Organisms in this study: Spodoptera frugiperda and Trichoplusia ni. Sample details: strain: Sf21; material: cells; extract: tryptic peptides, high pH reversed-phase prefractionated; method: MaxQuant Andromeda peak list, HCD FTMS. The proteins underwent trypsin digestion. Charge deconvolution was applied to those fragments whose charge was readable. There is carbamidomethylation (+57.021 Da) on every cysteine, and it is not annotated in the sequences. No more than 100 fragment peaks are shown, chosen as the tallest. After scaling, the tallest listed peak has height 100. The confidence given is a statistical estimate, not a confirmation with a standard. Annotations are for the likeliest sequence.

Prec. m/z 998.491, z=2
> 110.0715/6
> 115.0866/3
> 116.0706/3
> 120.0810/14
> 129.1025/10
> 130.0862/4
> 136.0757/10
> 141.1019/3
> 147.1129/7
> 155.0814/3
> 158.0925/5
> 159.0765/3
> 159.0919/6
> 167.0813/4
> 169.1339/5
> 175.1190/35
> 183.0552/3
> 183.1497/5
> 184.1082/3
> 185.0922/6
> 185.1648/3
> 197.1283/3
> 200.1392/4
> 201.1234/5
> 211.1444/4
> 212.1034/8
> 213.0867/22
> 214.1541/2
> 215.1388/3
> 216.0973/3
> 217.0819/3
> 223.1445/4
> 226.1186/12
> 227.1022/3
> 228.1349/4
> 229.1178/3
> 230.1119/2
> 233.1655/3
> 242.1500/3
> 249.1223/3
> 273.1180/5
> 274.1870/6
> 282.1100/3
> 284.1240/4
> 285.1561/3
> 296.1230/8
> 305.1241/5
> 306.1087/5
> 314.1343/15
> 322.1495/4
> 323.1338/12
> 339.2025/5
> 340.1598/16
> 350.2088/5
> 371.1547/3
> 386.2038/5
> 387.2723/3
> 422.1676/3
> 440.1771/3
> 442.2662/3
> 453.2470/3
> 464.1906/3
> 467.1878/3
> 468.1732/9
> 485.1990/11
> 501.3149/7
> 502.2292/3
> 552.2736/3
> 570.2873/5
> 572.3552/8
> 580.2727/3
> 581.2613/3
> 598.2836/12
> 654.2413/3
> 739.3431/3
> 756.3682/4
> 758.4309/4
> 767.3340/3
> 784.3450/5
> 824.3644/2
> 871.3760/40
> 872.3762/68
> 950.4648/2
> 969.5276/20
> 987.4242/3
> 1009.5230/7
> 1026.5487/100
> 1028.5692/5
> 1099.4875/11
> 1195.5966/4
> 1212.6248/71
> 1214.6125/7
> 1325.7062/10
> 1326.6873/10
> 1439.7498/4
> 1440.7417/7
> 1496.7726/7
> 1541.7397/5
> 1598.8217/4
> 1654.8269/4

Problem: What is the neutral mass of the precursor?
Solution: 1994.967 Da, where the mass equals 2 times (m/z − 1.00728).

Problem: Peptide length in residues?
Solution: 18 residues long.

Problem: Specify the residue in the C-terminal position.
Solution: It is arginine (R).

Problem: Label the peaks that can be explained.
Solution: {"158.0925": "y1-NH3", "159.0765": "a2", "159.0919": "immonium W", "175.1190": "y1", "273.1180": "internal TGN", "274.1870": "y2", "284.1240": "b3", "285.1561": "internal GNL", "296.1230": "internal PDT-H2O", "314.1343": "internal PDT", "371.1547": "internal PDTG", "386.2038": "internal TGNL", "387.2723": "y3", "485.1990": "internal PDTGN", "501.3149": "y4", "572.3552": "y5", "598.2836": "internal PDTGNL", "654.2413": "b7-NH3", "758.4309": "y6", "784.3450": "b8", "969.5276": "y8", "1009.5230": "y9-NH3", "1026.5487": "y9", "1195.5966": "y10-NH3", "1212.6248": "y10", "1325.7062": "y11", "1439.7498": "y12", "1496.7726": "y13"}

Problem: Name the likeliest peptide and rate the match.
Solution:
* DAPDTGNLWGPNWANLVR, probability 98%

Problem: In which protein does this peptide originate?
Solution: Uncharacterized protein LOC126912889 isoform X1 (LOC126912889, A0A9R0EDK2, Spodoptera frugiperda), residues 93 to 110; the same sequence is also encoded elsewhere (other genes: 1).